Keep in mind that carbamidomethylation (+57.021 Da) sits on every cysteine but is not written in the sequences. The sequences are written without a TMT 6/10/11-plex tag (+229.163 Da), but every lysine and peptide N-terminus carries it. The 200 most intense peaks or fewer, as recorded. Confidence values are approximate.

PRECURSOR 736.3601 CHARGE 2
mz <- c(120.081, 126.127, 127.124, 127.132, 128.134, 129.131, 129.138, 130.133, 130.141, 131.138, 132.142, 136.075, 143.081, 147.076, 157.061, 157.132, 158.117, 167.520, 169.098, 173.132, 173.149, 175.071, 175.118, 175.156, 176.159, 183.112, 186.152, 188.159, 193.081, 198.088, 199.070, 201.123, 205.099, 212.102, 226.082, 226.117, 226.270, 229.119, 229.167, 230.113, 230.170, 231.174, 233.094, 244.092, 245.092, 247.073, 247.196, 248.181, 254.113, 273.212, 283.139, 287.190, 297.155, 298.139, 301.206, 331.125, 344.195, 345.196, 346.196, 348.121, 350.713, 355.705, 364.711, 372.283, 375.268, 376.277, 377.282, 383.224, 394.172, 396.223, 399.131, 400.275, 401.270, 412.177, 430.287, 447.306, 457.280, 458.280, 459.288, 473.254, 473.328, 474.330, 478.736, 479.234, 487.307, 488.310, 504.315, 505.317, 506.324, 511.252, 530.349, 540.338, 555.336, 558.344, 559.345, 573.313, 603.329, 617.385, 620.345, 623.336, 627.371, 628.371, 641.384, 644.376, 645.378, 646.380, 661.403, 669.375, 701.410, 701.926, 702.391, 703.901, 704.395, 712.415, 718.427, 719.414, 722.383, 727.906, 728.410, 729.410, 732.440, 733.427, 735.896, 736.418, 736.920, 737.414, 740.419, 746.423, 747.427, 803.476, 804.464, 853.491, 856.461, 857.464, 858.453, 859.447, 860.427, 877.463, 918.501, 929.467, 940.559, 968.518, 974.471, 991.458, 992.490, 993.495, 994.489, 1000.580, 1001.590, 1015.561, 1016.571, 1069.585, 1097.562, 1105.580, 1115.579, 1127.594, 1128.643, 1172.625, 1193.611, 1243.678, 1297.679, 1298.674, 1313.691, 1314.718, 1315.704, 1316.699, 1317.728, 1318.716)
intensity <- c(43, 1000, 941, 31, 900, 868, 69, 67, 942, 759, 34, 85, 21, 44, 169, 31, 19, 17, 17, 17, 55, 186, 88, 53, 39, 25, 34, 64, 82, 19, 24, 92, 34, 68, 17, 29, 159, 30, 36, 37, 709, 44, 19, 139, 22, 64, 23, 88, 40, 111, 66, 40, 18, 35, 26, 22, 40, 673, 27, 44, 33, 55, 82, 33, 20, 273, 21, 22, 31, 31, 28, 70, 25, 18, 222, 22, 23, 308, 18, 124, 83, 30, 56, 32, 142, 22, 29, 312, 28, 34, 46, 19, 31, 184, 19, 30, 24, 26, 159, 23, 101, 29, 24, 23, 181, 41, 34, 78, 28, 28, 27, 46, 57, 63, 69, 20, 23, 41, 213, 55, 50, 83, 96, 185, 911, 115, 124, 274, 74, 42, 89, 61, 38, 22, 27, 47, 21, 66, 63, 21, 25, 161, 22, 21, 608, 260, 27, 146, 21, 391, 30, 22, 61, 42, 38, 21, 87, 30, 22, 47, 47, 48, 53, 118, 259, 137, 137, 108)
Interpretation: GLSASTMDLSSSS - firm
Modifications: only the fixed ones
Formula: C56[13C]4H103N14[15N]O25S
Calculated monoisotopic mass: 1470.7075 Da
Precursor error: -1.2 ppm
Matched intensity: 50%
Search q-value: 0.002
Taxon: Homo sapiens
Neutral mass: 1470.706 Da
Order not fixed by the main ion series: none
Fragment matches: [(126.127, "reporter"), (127.124, "reporter"), (127.132, "reporter"), (128.134, "reporter"), (129.131, "reporter"), (129.138, "reporter"), (130.133, "reporter"), (130.141, "reporter"), (131.138, "reporter"), (132.142, "reporter 13C"), (175.071, "y2-H2O"), (193.081, "y2"), (230.170, "tag ion"), (231.174, "tag ion 13C"), (287.190, "b1"), (348.121, "internal TMD"), (372.283, "a2"), (400.275, "b2"), (487.307, "b3"), (488.310, "b3 13C"), (530.349, "a4"), (540.338, "b4-H2O"), (558.344, "b4"), (559.345, "b4 13C"), (617.385, "a5"), (627.371, "b5-H2O"), (628.371, "b5-H2O 13C"), (645.378, "b5"), (646.380, "b5 13C"), (718.427, "a6"), (728.410, "b6-H2O"), (729.410, "b6-H2O 13C"), (746.423, "b6"), (747.427, "b6 13C"), (859.447, "b7-H2O"), (877.463, "b7"), (974.471, "b8-H2O"), (992.490, "b8"), (993.495, "b8 13C"), (1105.580, "b9")]

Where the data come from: Sample species: Homo sapiens. Cell pellets lysed in SDT buffer, FASP trypsin digestion, TMT 6-plex labelling, high-pH reverse-phase fractionation, nanoLC C18 separation, Orbitrap data-dependent top10 HCD acquisition in positive mode. Experimental condition: strain: SaOS-2; material: osteosarcoma cells; tmt mix: MST4 overexpression and empty vector control, three replicates each. enzyme=trypsin. Instrument and fragmentation method: Orbitrap Fusion, HCD.